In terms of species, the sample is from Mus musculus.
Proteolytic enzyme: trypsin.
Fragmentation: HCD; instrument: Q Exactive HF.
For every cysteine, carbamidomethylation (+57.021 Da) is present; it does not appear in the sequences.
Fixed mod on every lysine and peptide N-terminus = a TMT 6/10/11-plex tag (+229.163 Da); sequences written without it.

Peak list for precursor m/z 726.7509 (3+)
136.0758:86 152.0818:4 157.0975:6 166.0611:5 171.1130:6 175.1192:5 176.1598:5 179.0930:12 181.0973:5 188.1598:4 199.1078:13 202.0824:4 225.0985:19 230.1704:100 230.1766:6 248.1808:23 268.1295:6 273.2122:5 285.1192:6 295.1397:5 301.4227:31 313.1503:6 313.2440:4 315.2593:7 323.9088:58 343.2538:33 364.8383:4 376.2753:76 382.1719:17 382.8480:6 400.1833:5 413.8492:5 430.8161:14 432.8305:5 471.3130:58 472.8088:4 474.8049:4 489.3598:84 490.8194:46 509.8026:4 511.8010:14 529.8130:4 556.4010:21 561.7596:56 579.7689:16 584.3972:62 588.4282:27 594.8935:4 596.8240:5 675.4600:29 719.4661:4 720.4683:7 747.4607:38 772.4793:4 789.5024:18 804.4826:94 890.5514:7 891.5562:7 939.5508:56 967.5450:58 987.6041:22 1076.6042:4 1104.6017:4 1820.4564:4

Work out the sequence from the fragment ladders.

Precursor m/z 726.7509, charge 3+, neutral mass 2177.231 Da.

The y ladder begins at 19.018 (water plus a proton) and is read from the C-terminus:
y1 376.2753: +357.2575 = K(+229.16)
y2 489.3598: +113.0845 = L/I
y3 588.4282: +99.0684 = V
y4 675.4600: +87.0318 = S
y5 789.5024: +114.0424 = N
y6 890.5514: +101.0490 = T
y7 987.6041: +97.0527 = P
Mass difference, last y ion to MH+: 1190.63 = a gap, left open

b series | from N-terminus | start H+ (1.007):
b1 343.2538: +342.2465 = L/I with the terminal +229.16
b2 471.3130: +128.0592 = Q
b3 584.3972: +113.0842 = L/I
b4 747.4607: +163.0635 = Y
b5 804.4826: +57.0219 = G
b6 967.5450: +163.0624 = Y
b7 1104.6017: +137.0567 = H

Given the precursor mass, the b ion at 1104.6017 and the y ion at 987.6041 break bonds that are 87.04 apart: S

The matched peptide reads LQLYGYHSPTNSVLK and has a calculated mass of 2177.225 Da. The steps do not tell L from I, so the letters chosen there are not shown by the ladders.

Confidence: 0.99
Annotation: intact tag = 230.1704; b5 = 804.4826; immonium Y = 136.0758; y2 = 489.3598; y1 = 376.2753; b3 = 584.3972; b6 = 967.5450; b2 = 471.3130; a6 = 939.5508; b4 = 747.4607; b1 = 343.2538; y4 = 675.4600; y3 = 588.4282; y7 = 987.6041; a3 = 556.4010; internal-HS = 225.0985; y5 = 789.5024; internal-PT = 199.1078; a1 = 315.2593; y6 iso1 = 891.5562; y6 = 890.5514; internal-PT-CO = 171.1130; internal-PTN = 313.1503; internal-PT-H2O = 181.0973; internal-PTN-H2O = 295.1397; internal-SPTN = 400.1833; a4 = 719.4661; a7 = 1076.6042; y5-NH3 = 772.4793; internal-NS = 202.0824; b7 = 1104.6017